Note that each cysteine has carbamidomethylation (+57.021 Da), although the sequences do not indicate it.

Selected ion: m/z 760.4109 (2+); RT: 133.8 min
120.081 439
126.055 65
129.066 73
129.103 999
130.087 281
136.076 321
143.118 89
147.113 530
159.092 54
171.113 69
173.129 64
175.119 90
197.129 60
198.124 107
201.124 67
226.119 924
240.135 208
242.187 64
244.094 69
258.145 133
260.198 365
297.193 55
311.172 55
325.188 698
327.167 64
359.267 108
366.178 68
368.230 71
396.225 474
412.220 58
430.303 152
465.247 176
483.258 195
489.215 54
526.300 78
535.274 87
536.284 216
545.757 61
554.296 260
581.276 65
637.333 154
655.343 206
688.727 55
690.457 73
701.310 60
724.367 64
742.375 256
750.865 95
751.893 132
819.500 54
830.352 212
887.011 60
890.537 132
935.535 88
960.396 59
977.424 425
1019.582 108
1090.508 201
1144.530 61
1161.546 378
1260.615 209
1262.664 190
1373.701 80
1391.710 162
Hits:
1) KENEEAEFIAVLK: 0.99
Elemental formula: C68H110N16O23 | Share of listed intensity explained: 53% | Precursor neutral mass: 1518.807 Da
Ions assigned: 120.081 imm. F, 129.103 y1-H2O, 130.087 y1-NH3, 143.118 internal AV-CO, 147.113 y1, 171.113 internal AV, 240.135 b2-H2O, 242.187 y2-H2O, 244.094 internal EN, 258.145 b2, 260.198 y2, 359.267 y3, 430.303 y4, 489.215 b8^2+, 545.757 b9^2+, 581.276 b10^2+, 690.457 y6, 701.310 b6, 751.893 precursor-NH3^2+, 819.500 y7, 830.352 b7, 890.537 y8, 960.396 b8-NH3, 977.424 b8, 1019.582 y9, 1090.508 b9, 1161.546 b10, 1260.615 b11, 1262.664 y11, 1373.701 b12, 1391.710 y12

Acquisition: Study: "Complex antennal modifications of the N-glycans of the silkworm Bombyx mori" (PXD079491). Sample from Bombyx mori. Sample conditions: extract: HILIC glycopeptide enrichment, trypsin in-solution digest. The proteins had been digested by trypsin. Mass spectrometer Q Exactive HF, fragmentation HCD.